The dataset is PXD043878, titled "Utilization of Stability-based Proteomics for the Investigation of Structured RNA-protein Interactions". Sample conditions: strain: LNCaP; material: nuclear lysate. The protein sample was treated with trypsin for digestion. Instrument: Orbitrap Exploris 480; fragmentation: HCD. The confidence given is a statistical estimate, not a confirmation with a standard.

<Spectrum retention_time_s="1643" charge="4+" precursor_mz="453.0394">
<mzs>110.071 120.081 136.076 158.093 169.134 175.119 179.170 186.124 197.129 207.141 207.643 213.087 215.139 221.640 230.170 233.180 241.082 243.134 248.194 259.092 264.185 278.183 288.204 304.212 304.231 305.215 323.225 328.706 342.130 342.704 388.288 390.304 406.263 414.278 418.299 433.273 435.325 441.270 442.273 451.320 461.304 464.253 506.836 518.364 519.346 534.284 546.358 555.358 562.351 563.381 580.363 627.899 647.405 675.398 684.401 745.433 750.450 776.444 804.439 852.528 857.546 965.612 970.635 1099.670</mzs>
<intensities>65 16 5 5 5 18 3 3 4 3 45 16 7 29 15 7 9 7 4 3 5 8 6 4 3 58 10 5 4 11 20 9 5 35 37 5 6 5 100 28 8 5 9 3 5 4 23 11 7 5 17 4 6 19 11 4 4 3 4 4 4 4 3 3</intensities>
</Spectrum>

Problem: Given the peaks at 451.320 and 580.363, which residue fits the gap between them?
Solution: The peaks are 129.043 apart, matching glutamate (E) with residue mass 129.043.

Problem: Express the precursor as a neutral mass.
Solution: By the relation M = (m/z − 1.00728) × 4, M is 1808.128 Da.

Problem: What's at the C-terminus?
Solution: Lysine [K].

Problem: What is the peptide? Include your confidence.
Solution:
1. (tmtpro)-HLELK(tmtpro)EK(tmtpro) (high, 99%)

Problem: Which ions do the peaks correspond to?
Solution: b1+ = 442.273, imm. H = 110.071, whole tag = 305.215, a1+ = 414.278, b1++ = 221.640, y1+ = 451.320, y2+ = 580.363, b3++ = 342.704, b2+ = 555.358, b3+ = 684.401, y3++ = 506.836, b2++ = 278.183, int(LE-CO) = 215.139, int(LE) = 243.134, y2-H2O+ = 562.351, y4++ = 563.381, y5++ = 627.899